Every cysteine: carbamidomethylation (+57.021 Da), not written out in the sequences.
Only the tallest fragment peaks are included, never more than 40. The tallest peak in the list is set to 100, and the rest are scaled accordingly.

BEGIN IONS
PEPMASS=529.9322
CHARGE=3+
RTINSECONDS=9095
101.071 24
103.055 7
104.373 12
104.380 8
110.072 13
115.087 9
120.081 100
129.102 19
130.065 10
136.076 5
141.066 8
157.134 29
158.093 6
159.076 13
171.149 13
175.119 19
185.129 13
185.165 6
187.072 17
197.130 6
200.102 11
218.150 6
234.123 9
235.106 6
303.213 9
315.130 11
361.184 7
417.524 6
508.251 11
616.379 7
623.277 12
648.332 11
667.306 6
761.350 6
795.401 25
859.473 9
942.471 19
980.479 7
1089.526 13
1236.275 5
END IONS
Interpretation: LADAQFFFETDRK
Confidence in the match: near certain, 99%
Modifications: none; Calculated monoisotopic mass: 1586.7729 Da; Error: +1.2 ppm; Bond coverage: 6 of 12; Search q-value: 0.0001; Source protein: Glycine--tRNA ligase beta subunit (glyS, A0ABR4RBW3); Protein's organism: Bordetella bronchiseptica
Annotation:
* 101.071 = immonium Q
* 120.081 = immonium F
* 129.102 = y1-H2O+
* 157.134 = a2+
* 159.076 = internal AD-CO
* 185.129 = b2+
* 187.072 = internal AD
* 200.102 = internal AQ
* 303.213 = y2+
* 315.130 = internal DAQ
* 648.332 = y5+
* 795.401 = y6+
* 942.471 = y7+
* 1089.526 = y8+

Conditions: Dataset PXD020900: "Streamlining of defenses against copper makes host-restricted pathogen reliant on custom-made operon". Source organism: Bordetella bronchiseptica. Digestion protease: trypsin. The instrument was Q Exactive.